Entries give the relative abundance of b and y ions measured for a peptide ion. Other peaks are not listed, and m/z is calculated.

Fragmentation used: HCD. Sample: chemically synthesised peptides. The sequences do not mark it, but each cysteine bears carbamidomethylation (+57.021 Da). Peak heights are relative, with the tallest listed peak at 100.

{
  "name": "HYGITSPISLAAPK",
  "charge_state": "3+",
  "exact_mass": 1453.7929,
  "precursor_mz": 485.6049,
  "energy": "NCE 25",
  "peaks": {"147.113": [5, "y1"],"244.166": [20, "y2"],"250.166": [1, "y5(2+)"],"286.645": [1, "b5(2+)"],"293.682": [3, "y6(2+)"],"301.130": [7, "b2"],"315.203": [9, "y3"],"330.161": [1, "b6(2+)"],"350.224": [1, "y7(2+)"],"358.151": [2, "b3"],"378.687": [11, "b7(2+)"],"386.240": [16, "y4"],"398.750": [96, "y8(2+)"],"435.229": [2, "b8(2+)"],"442.266": [10, "y9(2+)"],"471.235": [12, "b4"],"478.745": [5, "b9(2+)"],"499.324": [14, "y5"],"570.806": [2, "b11(2+)"],"572.283": [11, "b5"],"586.356": [100, "y6"],"654.851": [1, "b13(2+)"],"659.315": [51, "b6"],"659.374": [2, "y13(2+)"],"699.440": [21, "y7"],"756.367": [1, "b7"],"796.493": [35, "y8"],"869.452": [5, "b8"],"883.525": [3, "y9"],"956.484": [3, "b9"]}
}

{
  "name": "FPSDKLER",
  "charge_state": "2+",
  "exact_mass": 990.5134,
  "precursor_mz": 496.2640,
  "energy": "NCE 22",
  "peaks": {"175.119": [6, "y1"],"245.128": [12, "b2"],"304.162": [1, "y2"],"332.160": [2, "b3"],"374.203": [22, "y6(2+)"],"417.246": [5, "y3"],"422.730": [100, "y7(2+)"],"447.187": [7, "b4"],"545.341": [10, "y4"],"575.282": [2, "b5"],"660.367": [5, "y5"],"747.400": [37, "y6"],"817.409": [5, "b7"],"844.452": [10, "y7"]}
}

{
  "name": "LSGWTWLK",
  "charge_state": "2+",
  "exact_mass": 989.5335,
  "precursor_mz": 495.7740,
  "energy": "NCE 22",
  "peaks": {"147.113": [8, "y1"],"201.123": [47, "b2"],"258.145": [1, "b3"],"260.197": [3, "y2"],"367.205": [1, "y5(2+)"],"395.716": [2, "y6(2+)"],"439.232": [4, "y7(2+)"],"444.224": [4, "b4"],"446.276": [4, "y3"],"545.272": [1, "b5"],"547.324": [15, "y4"],"731.351": [2, "b6"],"733.403": [8, "y5"],"790.425": [100, "y6"],"844.435": [3, "b7"],"877.457": [81, "y7"]}
}

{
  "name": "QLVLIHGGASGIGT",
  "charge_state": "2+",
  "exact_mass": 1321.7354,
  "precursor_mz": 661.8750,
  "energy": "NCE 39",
  "peaks": {"120.066": [100, "y1"],"177.087": [76, "y2"],"242.150": [79, "b2"],"290.171": [4, "y3"],"341.218": [80, "b3"],"347.193": [3, "y4"],"434.225": [2, "y5"],"454.302": [36, "b4"],"505.262": [13, "y6"],"562.283": [18, "y7"],"567.386": [9, "b5"],"619.305": [5, "y8"],"704.445": [11, "b6"],"756.363": [15, "y9"],"761.467": [7, "b7"],"818.488": [6, "b8"],"869.448": [2, "y10"],"889.525": [5, "b9"],"976.557": [3, "b10"],"982.532": [4, "y11"],"1033.579": [15, "b11"],"1081.600": [5, "y12"],"1194.684": [1, "y13"]}
}

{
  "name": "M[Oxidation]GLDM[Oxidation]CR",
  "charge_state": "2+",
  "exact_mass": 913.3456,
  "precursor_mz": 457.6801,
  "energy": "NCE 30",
  "peaks": {"175.119": [41, "y1"],"205.064": [32, "b2"],"318.148": [13, "b3"],"335.150": [19, "y2"],"355.652": [5, "y5(2+)"],"384.162": [13, "y6(2+)"],"482.185": [28, "y3"],"597.212": [100, "y4"],"710.296": [23, "y5"],"767.317": [29, "y6"]}
}

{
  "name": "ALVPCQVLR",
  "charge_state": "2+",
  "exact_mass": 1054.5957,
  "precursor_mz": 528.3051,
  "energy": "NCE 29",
  "peaks": {"175.119": [2, "y1"],"185.128": [42, "b2"],"284.197": [7, "b3"],"288.203": [1, "y2"],"338.184": [1, "y5(2+)"],"386.710": [76, "y6(2+)"],"387.271": [1, "y3"],"436.245": [12, "y7(2+)"],"515.330": [4, "y4"],"675.361": [7, "y5"],"772.413": [100, "y6"],"871.482": [9, "y7"]}
}

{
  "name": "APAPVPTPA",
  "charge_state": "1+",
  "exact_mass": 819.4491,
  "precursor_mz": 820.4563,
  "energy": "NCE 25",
  "peaks": {"169.097": [3, "b2"],"187.108": [25, "y2"],"240.134": [5, "b3"],"288.155": [1, "y3"],"337.187": [5, "b4"],"385.208": [59, "y4"],"436.255": [100, "b5"],"484.277": [2, "y5"],"533.308": [3, "b6"],"581.329": [60, "y6"],"634.356": [44, "b7"],"652.366": [11, "y7"],"731.409": [1, "b8"],"749.419": [6, "y8"]}
}

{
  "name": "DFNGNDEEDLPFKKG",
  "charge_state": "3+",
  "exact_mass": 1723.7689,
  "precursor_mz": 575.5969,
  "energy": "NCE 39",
  "peaks": {"204.134": [64, "y2"],"263.103": [26, "b2"],"288.679": [25, "y5(2+)"],"332.229": [50, "y3"],"345.221": [6, "y6(2+)"],"434.167": [4, "b4"],"467.256": [3, "y8(2+)"],"479.298": [19, "y4"],"576.350": [100, "y5"],"589.290": [5, "y10(2+)"],"674.823": [3, "y12(2+)"],"689.434": [24, "y6"],"804.461": [13, "y7"],"933.504": [12, "y8"],"1062.547": [4, "y9"],"1177.573": [5, "y10"]}
}